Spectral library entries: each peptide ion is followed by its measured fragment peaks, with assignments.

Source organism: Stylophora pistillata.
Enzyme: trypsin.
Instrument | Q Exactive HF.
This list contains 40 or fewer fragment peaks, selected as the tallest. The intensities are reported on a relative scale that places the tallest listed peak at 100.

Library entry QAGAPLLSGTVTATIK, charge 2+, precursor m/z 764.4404
116.652; 4.2
129.102; 6.1 = y1-H2O
136.076; 4.4
155.081; 5.5
172.108; 8.1 = a2
176.705; 3.6
182.092; 3.9 = b2-H2O
183.077; 4.7 = b2-NH3
183.149; 15.4 = int(PL-CO)
200.103; 16.6 = b2
211.144; 11.1 = int(PL)
212.103; 3.4
226.118; 3.3 = int(GAP)
239.113; 5.3 = b3-H2O
240.098; 5.3 = b3-NH3
257.124; 21.3 = b3
282.155; 5.2
283.140; 16.3
310.151; 27.1 = b4-H2O
311.134; 12.4 = b4-NH3
324.227; 6.3 = int(PLL)
328.161; 22.4 = b4
361.244; 3.3 = y3
408.188; 7.5 = b5-NH3
432.281; 3.4 = y4
493.275; 6.8
533.329; 8.1 = y5
600.863; 14.4 = y12^2
755.434; 31.9 = p-H2O^2
790.467; 12.6 = y8
877.498; 45.4 = y9
923.520; 4.2
972.567; 3.3 = y10-H2O
990.582; 35.7 = y10
1036.592; 3.3
1103.666; 9.6 = y11
1182.713; 5.6 = y12-H2O
1200.719; 100.0 = y12
1271.747; 3.9 = y13
1328.775; 14.3 = y14
P(correct): 0.99